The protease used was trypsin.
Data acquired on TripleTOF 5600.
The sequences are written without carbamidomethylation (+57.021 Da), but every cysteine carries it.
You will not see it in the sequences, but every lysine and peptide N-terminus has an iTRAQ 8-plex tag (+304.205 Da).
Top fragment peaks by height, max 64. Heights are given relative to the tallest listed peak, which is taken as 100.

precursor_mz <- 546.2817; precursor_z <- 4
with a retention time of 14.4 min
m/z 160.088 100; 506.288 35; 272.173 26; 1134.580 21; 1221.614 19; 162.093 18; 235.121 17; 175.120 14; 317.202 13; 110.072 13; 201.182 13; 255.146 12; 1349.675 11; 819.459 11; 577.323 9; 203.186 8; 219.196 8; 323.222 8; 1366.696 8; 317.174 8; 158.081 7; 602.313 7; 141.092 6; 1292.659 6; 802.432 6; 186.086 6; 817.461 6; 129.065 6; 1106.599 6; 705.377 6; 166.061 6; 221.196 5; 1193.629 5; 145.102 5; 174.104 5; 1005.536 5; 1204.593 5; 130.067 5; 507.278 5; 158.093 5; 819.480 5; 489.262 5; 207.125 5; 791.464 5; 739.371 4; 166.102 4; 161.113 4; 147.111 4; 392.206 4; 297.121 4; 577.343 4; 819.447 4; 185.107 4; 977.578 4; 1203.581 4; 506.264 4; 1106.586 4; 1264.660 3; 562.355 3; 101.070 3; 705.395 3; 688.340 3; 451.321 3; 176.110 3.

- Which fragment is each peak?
  * 101.070 = imm(Q)
* 110.072 = imm(H)
* 158.093 = y1-NH3
* 175.120 = y1
* 255.146 = y2-NH3
* 272.173 = y2
* 392.206 = y3-NH3
* 489.262 = y4-NH3
* 506.288 = y4
* 562.355 = b2
* 577.323 = y5
* 602.313 = b7-H2O²⁺
* 688.340 = y6-NH3
* 705.377 = y6
* 739.371 = b10²⁺
* 791.464 = a4
* 802.432 = b4-NH3
* 819.459 = b4
* 1005.536 = b5
* 1106.586 = a6
* 1134.580 = b6
* 1193.629 = a7
* 1204.593 = b7-NH3
* 1221.614 = b7
* 1264.660 = a8
* 1292.659 = b8
* 1349.675 = b9

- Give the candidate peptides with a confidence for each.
  TRQEWESAGQQAPHPR
Confidence: 0.99
Close rivals: nothing close

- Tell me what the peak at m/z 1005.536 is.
  m/z 1005.536 is assigned as b5, that is, the first 5 residues (TRQEW), charge 1+.

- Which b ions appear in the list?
  b2, b4, b5, b6, b7, b8, b9 and b10.

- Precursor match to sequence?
  Theoretical m/z = 546.2818, thus error = -0.2 ppm.